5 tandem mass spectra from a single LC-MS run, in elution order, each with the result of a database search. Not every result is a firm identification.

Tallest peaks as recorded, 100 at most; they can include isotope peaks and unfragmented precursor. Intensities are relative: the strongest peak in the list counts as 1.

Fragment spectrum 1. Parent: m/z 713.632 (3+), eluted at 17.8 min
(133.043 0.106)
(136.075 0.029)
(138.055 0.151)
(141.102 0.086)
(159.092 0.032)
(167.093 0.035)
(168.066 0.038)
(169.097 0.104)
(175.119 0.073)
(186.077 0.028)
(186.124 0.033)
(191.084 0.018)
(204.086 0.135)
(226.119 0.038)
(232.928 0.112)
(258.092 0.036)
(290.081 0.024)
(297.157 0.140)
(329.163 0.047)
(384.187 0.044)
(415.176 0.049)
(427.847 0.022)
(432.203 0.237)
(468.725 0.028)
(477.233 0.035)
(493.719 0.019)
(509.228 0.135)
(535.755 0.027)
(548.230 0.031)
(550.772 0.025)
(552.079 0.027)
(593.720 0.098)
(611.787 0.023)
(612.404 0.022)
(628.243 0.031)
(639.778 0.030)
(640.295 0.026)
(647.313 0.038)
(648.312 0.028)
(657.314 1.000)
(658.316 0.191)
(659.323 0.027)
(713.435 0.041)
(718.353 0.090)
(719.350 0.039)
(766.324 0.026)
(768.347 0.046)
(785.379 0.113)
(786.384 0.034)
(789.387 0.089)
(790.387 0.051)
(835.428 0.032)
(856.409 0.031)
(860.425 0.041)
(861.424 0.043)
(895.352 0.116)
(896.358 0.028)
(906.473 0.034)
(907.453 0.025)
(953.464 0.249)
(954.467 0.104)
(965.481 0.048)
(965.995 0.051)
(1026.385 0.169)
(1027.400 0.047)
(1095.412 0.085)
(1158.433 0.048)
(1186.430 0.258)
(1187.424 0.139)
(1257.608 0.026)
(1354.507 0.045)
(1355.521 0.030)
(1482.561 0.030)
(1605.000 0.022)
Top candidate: [Carbamidomethyl]-AWGHPC[Carbamidomethyl]EMC[Carbamidomethyl]PAQPQPC[Carbamidomethyl]R (confidence 0.40); AWGH[Carbamidomethyl]PC[Carbamidomethyl]EMC[Carbamidomethyl]PAQPQPC[Carbamidomethyl]R (confidence 0.30)
Peak identities for the leading candidate:
- y1, 175.12
- y3, 432.20
- y5, 657.31
- y5^2, 329.16
- y6, 785.38
- y7, 856.41
- y8, 953.46
- y8^2, 477.23
- b4, 509.23
- b6, 766.32
- b7, 895.35
- b8, 1026.39
- b9, 1186.43
- b9^2, 593.72
- b11, 1354.51
- b12, 1482.56
- y3-17, 415.18
- y5-17, 640.30
- y6-17, 768.35
- y8-17^2, 468.73
- a9, 1158.43
- internal-PA-28, 141.10
- internal-PA, 169.10
- internal-QP, 226.12
- internal-PC[Carbamidomethyl], 258.09
- internal-C[Carbamidomethyl]E, 290.08
- internal-PAQ, 297.16
- imm. C(cam), 133.04
- imm. W, 159.09
- y5+i, 658.32
- y5+2i, 659.32
- y6+i, 786.38
- b7+i, 896.36
- y8+i, 954.47
- b9+i, 1187.42
- b11+i, 1355.52

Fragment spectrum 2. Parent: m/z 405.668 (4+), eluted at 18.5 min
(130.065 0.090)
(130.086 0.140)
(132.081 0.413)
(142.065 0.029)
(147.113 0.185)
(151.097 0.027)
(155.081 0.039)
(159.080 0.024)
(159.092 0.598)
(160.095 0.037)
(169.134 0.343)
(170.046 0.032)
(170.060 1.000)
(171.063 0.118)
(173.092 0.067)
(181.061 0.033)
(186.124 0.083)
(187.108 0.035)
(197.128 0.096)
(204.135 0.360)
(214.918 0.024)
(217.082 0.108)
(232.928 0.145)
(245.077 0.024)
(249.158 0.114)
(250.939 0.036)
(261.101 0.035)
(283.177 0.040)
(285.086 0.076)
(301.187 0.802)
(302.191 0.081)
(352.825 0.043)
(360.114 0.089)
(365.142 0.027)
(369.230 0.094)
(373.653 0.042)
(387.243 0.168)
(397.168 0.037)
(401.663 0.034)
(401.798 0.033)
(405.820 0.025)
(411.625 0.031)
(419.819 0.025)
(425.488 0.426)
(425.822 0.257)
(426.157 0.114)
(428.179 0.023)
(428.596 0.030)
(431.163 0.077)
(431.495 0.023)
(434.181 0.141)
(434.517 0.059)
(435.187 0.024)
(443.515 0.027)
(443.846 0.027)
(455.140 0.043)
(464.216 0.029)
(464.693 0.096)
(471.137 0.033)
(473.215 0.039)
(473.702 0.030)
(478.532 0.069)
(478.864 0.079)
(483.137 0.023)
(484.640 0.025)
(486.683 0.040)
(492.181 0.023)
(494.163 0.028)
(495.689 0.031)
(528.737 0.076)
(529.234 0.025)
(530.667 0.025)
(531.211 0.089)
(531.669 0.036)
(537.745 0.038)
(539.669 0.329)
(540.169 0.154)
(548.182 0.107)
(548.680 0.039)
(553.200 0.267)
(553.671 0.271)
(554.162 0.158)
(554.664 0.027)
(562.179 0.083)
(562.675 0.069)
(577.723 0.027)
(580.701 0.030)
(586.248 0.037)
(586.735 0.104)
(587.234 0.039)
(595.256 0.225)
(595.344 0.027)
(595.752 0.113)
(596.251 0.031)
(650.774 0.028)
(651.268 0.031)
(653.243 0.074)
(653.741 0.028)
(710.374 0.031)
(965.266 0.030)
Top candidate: WDEDEC[Carbamidomethyl]IHPVPGK + a calcium ion in place of two protons (+37.947 Da) (site open) (confidence 0.90)
Protein match: Fibrillin-2 (FBN2, P35556)
Peak identities:
- y1, 147.11
- y2, 204.14
- y3, 301.19
- y3^2, 151.10
- y5^2, 249.16
- y9^2, 537.75
- y10^2, 595.26
- y10^3, 397.17
- y12^3, 478.53
- b3, 431.16
- b8^2, 562.18
- y1-17, 130.09
- y2-18, 186.12
- y2-17, 187.11
- y3-18, 283.18
- y9-18^2, 528.74
- y10-18^2, 586.25
- y10-17^2, 586.74
- y11-18^2, 650.77
- y11-17^2, 651.27
- imm. W, 159.09
- imm. W+i, 160.10
- y3+i, 302.19
- y12^3+i, 478.86
- y9-18^2+i, 529.23
- b8^2+i, 562.68
- y10-17^2+i, 587.23
- y10^2+i, 595.75
- y10^2+2i, 596.25

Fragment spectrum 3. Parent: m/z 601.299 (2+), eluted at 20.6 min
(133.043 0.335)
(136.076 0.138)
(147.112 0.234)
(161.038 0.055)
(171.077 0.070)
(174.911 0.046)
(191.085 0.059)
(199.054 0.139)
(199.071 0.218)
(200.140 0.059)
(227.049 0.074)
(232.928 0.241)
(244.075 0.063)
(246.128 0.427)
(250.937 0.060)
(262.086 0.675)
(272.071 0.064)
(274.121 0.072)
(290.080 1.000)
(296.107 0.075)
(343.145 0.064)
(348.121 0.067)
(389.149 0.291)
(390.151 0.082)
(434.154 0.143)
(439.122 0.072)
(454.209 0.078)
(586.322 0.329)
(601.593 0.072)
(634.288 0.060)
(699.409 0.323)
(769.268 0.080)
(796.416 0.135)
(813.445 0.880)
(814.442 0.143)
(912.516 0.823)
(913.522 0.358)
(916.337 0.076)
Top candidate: C[Carbamidomethyl]EVNIN[Ammonia-loss]GATLK (confidence 0.70)
Peak identities:
- y1, 147.11
- y6, 586.32
- y7, 699.41
- y8, 813.45
- y9, 912.52
- b2, 290.08
- b3, 389.15
- y8-17, 796.42
- b2-18, 272.07
- a1, 133.04
- a2, 262.09
- b3+i, 390.15
- y8+i, 814.44
- y9+i, 913.52

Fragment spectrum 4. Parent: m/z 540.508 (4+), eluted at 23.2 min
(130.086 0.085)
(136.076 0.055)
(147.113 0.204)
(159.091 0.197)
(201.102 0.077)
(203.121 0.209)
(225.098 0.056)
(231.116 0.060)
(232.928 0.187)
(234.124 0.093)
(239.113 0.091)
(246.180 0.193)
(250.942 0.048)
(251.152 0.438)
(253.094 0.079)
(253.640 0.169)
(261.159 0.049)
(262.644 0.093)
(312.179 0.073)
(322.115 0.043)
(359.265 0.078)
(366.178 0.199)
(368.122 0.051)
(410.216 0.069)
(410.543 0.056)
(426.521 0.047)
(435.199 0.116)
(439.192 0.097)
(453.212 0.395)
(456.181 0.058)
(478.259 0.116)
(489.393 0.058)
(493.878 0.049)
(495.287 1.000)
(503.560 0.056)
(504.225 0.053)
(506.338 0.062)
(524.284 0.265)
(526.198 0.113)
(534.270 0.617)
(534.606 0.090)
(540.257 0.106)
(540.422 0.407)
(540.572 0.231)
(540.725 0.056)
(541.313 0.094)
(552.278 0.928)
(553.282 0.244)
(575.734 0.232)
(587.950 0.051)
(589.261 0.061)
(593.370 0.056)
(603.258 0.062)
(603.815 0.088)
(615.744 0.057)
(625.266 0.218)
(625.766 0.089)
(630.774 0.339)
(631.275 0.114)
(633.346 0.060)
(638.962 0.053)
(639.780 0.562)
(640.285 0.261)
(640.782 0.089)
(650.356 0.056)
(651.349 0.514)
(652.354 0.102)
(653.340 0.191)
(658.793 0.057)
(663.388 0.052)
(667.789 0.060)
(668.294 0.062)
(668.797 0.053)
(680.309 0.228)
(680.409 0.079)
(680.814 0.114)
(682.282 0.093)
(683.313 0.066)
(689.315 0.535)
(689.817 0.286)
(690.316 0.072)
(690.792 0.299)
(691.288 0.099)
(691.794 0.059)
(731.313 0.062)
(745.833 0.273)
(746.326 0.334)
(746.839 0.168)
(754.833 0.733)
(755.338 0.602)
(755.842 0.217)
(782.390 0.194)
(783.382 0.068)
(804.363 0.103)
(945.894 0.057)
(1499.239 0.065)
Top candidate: LHDSVVMVTQESDSSFLVK plus a calcium ion in place of two protons (+37.947 Da), site not determined (confidence 0.90)
Protein match: Adipose-secreted signaling protein (ADISSP, Q9GZN8)
Peak identities:
- y1, 147.11
- y2, 246.18
- y3, 359.27
- y4, 506.34
- y5, 593.37
- y6, 680.41
- y10^2, 589.26
- y11^2, 639.78
- y12^2, 689.32
- y13^2, 754.83
- y14^2, 804.36
- b2, 251.15
- b3, 366.18
- b4, 453.21
- b5, 552.28
- b6, 651.35
- b7, 782.39
- y1-17, 130.09
- y12-18^2, 680.31
- y13-18^2, 745.83
- y13-17^2, 746.33
- b4-18, 435.20
- b5-18, 534.27
- b6-18, 633.35
- b11-17^2, 630.77
- b13-18^2, 731.31
- a5, 524.28
- internal-VM-28, 203.12
- internal-HD-28, 225.10
- internal-VM, 231.12
- internal-HD, 253.09
- internal-FL, 261.16
- internal-HDSV, 439.19
- b5+i, 553.28
- b11-17^2+i, 631.28
- y11^2+i, 640.29
- y11^2+2i, 640.78
- b6+i, 652.35
- y12-18^2+i, 680.81
- y12^2+i, 689.82
- y12^2+2i, 690.32
- y13^2+i, 755.34
- y13^2+2i, 755.84

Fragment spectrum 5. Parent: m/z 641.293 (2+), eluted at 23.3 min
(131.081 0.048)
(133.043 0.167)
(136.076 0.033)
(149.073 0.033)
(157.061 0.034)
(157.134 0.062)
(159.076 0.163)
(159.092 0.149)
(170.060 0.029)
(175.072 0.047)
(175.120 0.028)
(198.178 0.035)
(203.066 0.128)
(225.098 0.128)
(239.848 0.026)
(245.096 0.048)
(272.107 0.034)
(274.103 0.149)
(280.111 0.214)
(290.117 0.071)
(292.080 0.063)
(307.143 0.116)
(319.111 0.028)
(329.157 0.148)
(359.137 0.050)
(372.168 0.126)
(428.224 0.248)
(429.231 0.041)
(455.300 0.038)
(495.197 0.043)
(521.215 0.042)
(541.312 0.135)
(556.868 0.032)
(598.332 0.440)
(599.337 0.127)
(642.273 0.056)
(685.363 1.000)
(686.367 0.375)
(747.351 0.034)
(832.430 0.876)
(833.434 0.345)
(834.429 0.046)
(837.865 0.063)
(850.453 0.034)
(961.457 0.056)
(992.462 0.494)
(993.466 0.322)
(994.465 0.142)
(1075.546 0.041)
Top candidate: TGMC[Carbamidomethyl]FSGLVN[Ammonia-loss]GR (confidence 0.75)
Peak identities:
- y1, 175.12
- y3, 329.16
- y4, 428.22
- y5, 541.31
- y6, 598.33
- y7, 685.36
- y8, 832.43
- y9, 992.46
- b2, 159.08
- b3, 290.12
- b3-18, 272.11
- a2, 131.08
- internal-MC[Carbamidomethyl], 292.08
- imm. C(cam), 133.04
- y4+i, 429.23
- y6+i, 599.34
- y7+i, 686.37
- y8+i, 833.43
- y9+i, 993.47
- y9+2i, 994.47

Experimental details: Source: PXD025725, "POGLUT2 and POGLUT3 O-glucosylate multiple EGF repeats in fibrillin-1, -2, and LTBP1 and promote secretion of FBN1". The biological source of the sample is Homo sapiens. Proteins were digested with trypsin. Acquisition details: instrument Q Exactive, fragmentation HCD.